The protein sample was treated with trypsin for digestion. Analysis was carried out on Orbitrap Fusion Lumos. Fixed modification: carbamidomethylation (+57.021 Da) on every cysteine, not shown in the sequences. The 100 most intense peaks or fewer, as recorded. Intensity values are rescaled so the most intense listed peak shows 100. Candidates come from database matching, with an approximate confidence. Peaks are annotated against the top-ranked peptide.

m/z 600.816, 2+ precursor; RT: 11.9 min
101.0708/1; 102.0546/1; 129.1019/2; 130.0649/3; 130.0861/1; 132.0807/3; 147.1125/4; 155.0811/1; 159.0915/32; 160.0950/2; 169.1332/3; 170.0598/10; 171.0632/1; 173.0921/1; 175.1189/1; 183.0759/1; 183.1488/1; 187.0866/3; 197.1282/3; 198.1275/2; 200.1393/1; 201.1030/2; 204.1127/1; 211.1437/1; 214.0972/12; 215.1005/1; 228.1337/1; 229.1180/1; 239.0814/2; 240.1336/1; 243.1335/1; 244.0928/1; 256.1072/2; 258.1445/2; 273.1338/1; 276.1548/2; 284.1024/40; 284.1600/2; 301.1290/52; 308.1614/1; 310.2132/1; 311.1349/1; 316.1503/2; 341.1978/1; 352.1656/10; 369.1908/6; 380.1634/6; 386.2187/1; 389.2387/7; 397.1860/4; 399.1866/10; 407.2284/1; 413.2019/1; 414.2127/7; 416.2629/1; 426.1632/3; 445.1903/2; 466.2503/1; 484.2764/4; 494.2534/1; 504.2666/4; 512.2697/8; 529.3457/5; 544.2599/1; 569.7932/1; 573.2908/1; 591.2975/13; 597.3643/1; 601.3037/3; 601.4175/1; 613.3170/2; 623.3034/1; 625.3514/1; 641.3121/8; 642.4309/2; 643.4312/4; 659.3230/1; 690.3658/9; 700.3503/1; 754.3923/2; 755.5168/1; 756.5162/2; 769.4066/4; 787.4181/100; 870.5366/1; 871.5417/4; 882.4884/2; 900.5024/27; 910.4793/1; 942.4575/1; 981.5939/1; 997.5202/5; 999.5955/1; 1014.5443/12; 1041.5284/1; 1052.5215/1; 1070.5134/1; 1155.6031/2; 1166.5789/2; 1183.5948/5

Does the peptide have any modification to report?
No modifications to list.

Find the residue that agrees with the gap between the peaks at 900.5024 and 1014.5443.
A residue mass of 114.0429, that of asparagine (N), matches the observed gap of 114.0419.

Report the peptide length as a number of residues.
10 residues.

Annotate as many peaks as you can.
147.1125 → y1
276.1548 → y2
389.2387 → y3
504.2666 → y4
591.2975 → y5
690.3658 → y6
787.4181 → y7
900.5024 → y8
1014.5443 → y9
301.1290 → b2
414.2127 → b3
129.1019 → y1-H2O
130.0861 → y1-NH3
258.1445 → y2-H2O
573.2908 → y5-H2O
769.4066 → y7-H2O
882.4884 → y8-H2O
997.5202 → y9-NH3
284.1024 → b2-NH3
397.1860 → b3-NH3
273.1338 → a2
386.2187 → a3
169.1332 → int(PV-CO)
183.1488 → int(LP-CO)
197.1282 → int(PV)
200.1393 → int(NL-CO)
211.1437 → int(LP)
228.1337 → int(NL)
229.1180 → int(DL)
243.1335 → int(LE)
284.1600 → int(PVS)
310.2132 → int(LPV)
316.1503 → int(SDL)
399.1866 → int(PVSD)
445.1903 → int(SDLE)
512.2697 → int(PVSDL)
641.3121 → int(PVSDLE)
102.0546 → E immonium
159.0915 → W immonium
160.0950 → W immonium isotope

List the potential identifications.
WNLPVSDLEK
Estimated confidence: 0.99

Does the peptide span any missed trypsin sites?
Zero.